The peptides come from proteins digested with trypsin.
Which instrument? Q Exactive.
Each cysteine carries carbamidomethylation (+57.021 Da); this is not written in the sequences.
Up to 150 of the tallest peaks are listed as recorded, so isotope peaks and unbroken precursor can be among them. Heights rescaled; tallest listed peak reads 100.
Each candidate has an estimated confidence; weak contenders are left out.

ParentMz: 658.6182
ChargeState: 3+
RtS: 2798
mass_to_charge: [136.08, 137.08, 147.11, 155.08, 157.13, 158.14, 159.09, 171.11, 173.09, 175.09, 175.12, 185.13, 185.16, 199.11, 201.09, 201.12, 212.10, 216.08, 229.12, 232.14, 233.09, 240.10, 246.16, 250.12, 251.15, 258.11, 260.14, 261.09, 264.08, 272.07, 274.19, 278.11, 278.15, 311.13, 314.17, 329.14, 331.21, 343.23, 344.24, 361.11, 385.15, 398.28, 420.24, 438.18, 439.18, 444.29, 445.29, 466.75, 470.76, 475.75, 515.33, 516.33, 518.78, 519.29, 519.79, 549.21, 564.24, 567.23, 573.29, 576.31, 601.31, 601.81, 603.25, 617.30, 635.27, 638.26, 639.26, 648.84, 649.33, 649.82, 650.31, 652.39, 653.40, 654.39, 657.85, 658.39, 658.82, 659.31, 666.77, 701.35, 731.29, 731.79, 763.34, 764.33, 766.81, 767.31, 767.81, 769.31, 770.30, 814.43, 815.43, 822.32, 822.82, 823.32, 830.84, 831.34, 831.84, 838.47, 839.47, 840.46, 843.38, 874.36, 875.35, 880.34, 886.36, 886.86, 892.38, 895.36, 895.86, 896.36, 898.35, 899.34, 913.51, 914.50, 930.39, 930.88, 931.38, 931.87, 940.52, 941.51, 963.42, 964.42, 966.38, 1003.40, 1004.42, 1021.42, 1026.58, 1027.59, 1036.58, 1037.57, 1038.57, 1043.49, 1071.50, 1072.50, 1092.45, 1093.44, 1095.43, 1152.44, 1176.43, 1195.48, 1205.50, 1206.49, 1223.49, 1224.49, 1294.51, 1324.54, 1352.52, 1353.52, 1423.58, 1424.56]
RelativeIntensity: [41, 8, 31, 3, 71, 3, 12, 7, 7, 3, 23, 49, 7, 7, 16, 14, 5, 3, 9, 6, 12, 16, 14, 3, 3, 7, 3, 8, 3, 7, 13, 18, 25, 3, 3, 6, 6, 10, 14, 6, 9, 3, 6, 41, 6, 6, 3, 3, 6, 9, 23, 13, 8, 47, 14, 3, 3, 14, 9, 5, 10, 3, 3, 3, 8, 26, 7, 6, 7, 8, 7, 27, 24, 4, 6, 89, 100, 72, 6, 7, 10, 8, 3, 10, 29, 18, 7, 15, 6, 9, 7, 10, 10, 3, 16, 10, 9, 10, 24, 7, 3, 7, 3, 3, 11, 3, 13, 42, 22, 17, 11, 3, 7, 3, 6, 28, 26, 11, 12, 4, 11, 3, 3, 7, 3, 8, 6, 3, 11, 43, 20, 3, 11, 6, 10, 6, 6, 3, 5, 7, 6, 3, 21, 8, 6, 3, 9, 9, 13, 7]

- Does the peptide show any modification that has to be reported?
  No, none.

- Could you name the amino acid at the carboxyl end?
  K (lysine).

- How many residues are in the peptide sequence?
  Number of residues: 16.

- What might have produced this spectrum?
  LAEQAERYDEMAECMK (prob. 0.99)

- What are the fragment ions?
  157.13 -> a2 | 185.13 -> b2 | 895.36 -> y14²⁺ | 136.08 -> imm Y | 438.18 -> y3 | 147.11 -> y1 | 766.81 -> y12²⁺ | 930.88 -> y15²⁺ | 638.26 -> y5 | 931.38 -> y15²⁺ isotope | 278.15 -> y2 | 895.86 -> y14²⁺ isotope | 767.31 -> y12²⁺ isotope | 896.36 -> y14²⁺ 2nd isotope | 830.84 -> y13²⁺ | 769.31 -> y6 | 567.23 -> y4 | 898.35 -> y7 | 886.36 -> y14-H2O²⁺ | 931.87 -> y15²⁺ 2nd isotope | 731.29 -> y11²⁺ | 822.32 -> y13-NH3²⁺ | 831.34 -> y13²⁺ isotope | 822.82 -> y13-NH3²⁺ isotope | 831.84 -> y13²⁺ 2nd isotope | 385.15 -> y6²⁺ | 731.79 -> y11²⁺ isotope | 137.08 -> imm Y isotope | 767.81 -> y12²⁺ 2nd isotope | 639.26 -> y5 isotope | 666.77 -> y10²⁺ | 770.30 -> y6 isotope | 1176.43 -> y9 | 314.17 -> b3 | 564.24 -> ERYD internal | 549.21 -> y4-H2O | 823.32 -> y13-NH3²⁺ 2nd isotope | 260.14 -> y2-H2O | 158.14 -> a2 isotope | 880.34 -> y7-H2O | 886.86 -> y14-H2O²⁺ isotope
Likely co-fragmented peptide: YNPTWHAIVGR (2+, m/z 657.34): 175.12 -> y1 | 232.14 -> y2 | 278.11 -> b2 | 444.29 -> y4 | 515.33 -> y5 | 652.39 -> y6 | 838.47 -> y7